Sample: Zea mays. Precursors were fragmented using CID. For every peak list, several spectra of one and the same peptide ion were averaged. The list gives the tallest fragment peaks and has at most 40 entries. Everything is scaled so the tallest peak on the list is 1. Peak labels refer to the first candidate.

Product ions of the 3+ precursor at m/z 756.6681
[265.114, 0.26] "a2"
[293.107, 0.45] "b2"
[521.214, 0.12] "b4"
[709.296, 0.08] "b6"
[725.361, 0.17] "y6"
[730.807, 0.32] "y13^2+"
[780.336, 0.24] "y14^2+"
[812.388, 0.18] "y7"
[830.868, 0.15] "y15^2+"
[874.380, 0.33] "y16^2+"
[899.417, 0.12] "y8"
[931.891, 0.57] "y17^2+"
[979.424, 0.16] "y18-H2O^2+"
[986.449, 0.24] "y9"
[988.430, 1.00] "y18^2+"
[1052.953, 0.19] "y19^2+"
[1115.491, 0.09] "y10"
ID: YELDSTVSEEESSSGNELHR, confident
Mods: none | Formula: C92H142N26O41 | Matched intensity: 100% | Bonds covered: 12 of 19